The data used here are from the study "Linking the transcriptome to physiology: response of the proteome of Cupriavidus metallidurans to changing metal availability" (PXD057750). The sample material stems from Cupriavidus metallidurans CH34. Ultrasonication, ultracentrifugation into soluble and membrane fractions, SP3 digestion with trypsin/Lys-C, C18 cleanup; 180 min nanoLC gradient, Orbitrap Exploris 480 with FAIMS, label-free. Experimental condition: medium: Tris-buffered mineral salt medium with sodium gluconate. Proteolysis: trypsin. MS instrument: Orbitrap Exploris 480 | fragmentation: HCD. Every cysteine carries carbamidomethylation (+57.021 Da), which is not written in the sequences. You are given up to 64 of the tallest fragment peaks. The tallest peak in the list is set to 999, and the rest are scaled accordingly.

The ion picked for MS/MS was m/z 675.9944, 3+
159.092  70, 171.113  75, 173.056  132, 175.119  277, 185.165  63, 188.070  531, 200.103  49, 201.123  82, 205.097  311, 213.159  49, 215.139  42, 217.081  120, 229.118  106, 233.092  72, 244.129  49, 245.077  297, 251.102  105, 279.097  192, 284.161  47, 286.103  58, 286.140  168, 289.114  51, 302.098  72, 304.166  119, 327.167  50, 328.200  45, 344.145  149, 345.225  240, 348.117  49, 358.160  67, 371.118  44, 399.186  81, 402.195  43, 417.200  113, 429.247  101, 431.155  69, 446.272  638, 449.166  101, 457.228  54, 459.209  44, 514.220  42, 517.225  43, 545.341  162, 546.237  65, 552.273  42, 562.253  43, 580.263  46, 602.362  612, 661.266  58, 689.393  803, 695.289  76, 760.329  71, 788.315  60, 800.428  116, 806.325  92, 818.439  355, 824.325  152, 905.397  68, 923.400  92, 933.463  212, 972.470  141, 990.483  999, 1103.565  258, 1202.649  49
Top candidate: YDSTLDEVLGDESGVTGLR, confident
Modifications: none; Chemical formula: C85H136N22O35; Backbone bonds with an ion: 14 of 18; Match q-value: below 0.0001; Protein's organism: Cupriavidus metallidurans
Peak labels:
159.092  70 "unassigned", 171.113  75 "internal-LG", 173.056  132 "internal-GD", 175.119  277 "y1+", 185.165  63 "internal-VL-CO", 188.070  531 "unassigned", 200.103  49 "unassigned", 201.123  82 "internal-VT", 205.097  311 "unassigned", 213.159  49 "internal-VL", 215.139  42 "internal-TL", 217.081  120 "internal-ES", 229.118  106 "internal-LD", 233.092  72 "unassigned", 244.129  49 "internal-SGV", 245.077  297 "internal-DE", 251.102  105 "a2+", 279.097  192 "b2+", 284.161  47 "unassigned", 286.103  58 "unassigned", 286.140  168 "internal-LGD", 289.114  51 "unassigned", 302.098  72 "internal-GDE", 304.166  119 "unassigned", 327.167  50 "unassigned", 328.200  45 "y3-NH3+", 344.145  149 "internal-DEV", 345.225  240 "y3+", 348.117  49 "b3-H2O+", 358.160  67 "internal-LDE", 371.118  44 "unassigned", 399.186  81 "unassigned", 402.195  43 "unassigned", 417.200  113 "internal-DSTL", 429.247  101 "y4-NH3+", 431.155  69 "unassigned", 446.272  638 "y4+", 449.166  101 "b4-H2O+", 457.228  54 "internal-LDEV", 459.209  44 "internal-TLDE", 514.220  42 "unassigned", 517.225  43 "unassigned", 545.341  162 "y5+", 546.237  65 "unassigned", 552.273  42 "unassigned", 562.253  43 "b5-H2O+", 580.263  46 "b5+", 602.362  612 "y6+", 661.266  58 "unassigned", 689.393  803 "y7+", 695.289  76 "b6+", 760.329  71 "unassigned", 788.315  60 "unassigned", 800.428  116 "y8-H2O+", 806.325  92 "b7-H2O+", 818.439  355 "y8+", 824.325  152 "b7+", 905.397  68 "b8-H2O+", 923.400  92 "b8+", 933.463  212 "y9+", 972.470  141 "y10-H2O+", 990.483  999 "y10+", 1103.565  258 "y11+", 1202.649  49 "y12+"